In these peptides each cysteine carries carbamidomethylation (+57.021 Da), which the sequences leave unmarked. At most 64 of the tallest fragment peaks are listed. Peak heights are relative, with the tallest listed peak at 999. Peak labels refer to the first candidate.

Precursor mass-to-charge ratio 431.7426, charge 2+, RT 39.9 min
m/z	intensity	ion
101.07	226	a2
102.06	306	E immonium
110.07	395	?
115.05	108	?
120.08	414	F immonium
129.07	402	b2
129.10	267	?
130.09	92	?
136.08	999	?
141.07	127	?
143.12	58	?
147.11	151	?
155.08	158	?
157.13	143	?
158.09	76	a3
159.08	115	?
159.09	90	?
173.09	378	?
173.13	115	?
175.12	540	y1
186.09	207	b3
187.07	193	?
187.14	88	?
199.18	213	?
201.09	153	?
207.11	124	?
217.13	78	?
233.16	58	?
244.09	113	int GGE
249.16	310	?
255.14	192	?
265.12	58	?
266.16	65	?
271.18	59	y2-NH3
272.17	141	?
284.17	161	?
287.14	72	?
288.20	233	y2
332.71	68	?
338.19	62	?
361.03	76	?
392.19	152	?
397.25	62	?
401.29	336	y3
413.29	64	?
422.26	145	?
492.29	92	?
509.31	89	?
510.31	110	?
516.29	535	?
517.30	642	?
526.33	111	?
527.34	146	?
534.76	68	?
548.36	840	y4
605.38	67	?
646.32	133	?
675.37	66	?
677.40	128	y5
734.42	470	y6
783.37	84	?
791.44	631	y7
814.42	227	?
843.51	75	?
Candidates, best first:
#1 AGGEFLLR (confidence 99%)
Formula: C39H63N11O11
Error: -0.2 ppm
Share of listed intensity explained: 38%
From protein: N-acylglucosamine 2-epimerase (Renbp, P82343)
Protein's organism: Mus musculus
Neutral mass: 861.471 Da
Order not shown by the fragments: none

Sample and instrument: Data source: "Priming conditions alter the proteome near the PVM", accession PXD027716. Sampled organism(s): Mus musculus. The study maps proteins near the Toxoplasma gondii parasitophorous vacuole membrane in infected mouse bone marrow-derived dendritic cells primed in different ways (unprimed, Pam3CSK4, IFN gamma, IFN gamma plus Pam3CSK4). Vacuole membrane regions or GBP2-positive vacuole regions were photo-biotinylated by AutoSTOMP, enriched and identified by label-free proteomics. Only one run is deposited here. The digestion used trypsin. The instrument was Q Exactive HF, and the fragmentation method was HCD.